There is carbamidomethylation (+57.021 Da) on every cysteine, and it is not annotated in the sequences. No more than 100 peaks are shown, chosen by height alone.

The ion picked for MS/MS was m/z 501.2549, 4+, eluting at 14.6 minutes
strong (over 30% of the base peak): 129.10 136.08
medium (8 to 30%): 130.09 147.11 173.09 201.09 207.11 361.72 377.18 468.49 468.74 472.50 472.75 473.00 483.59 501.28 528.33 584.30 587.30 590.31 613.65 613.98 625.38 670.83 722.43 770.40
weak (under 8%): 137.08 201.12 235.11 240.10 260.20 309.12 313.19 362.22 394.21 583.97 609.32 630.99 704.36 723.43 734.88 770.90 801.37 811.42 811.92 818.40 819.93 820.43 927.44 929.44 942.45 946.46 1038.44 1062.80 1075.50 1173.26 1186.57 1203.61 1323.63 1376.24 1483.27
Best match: YAEVAKHKEQNNDSQLK (secure)
Elemental formula: C85H136N26O30
Calculated monoisotopic mass: 2000.9916 Da
Precursor mass error: -0.5 ppm
Intensity explained: 54%
Source protein: Structural maintenance of chromosomes protein 2 (SMC2, O95347)
Taxon: Homo sapiens
Observed mass: 2000.990 Da
Residues the ladder does not order: D13-Q15
Matched peaks: 147.11 is y1+ | 260.20 is y2+ | 590.31 is y5+ | 704.36 is y6+ | 818.40 is y7+ | 946.46 is y8+ | 1075.50 is y9+ | 1203.61 is y10+ | 670.83 is y11++ | 734.88 is y12++ | 770.40 is y13++ | 819.93 is y14++ | 613.65 is y16+++ | 235.11 is b2+ | 129.10 is y1-H2O+ | 130.09 is y1-NH3+ | 801.37 is y7-NH3+ | 929.44 is y8-NH3+ | 1186.57 is y10-NH3+ | 1323.63 is y11-NH3+ | 811.42 is y14-NH3++ | 207.11 is a2+ | 173.09 is int. AE-CO | 201.09 is int. AE | 136.08 is Imm-Y | 137.08 is Imm-Y 13C | 613.98 is y16+++ 13C | 770.90 is y13++ 13C | 811.92 is y14-NH3++ 13C | 820.43 is y14++ 13C

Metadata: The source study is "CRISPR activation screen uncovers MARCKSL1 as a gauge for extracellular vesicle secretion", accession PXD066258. Taxonomy: Homo sapiens. Enzyme: trypsin. The spectra were recorded with HCD fragmentation.